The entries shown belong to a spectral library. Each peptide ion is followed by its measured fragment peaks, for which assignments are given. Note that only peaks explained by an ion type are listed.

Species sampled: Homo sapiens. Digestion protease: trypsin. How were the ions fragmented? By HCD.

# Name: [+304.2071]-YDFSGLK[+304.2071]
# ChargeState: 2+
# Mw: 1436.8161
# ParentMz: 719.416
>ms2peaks
136.076: 13 immonium Y;
305.215: 54 tag ion;
451.321: 100 y1;
468.280: 13 b1;
583.305: 31 b2;
708.457: 11 y4;
855.527: 14 y5;
874.427: 14 b5;
959.516: 22 a6;
987.511: 40 b6
Chance of being right: 0.99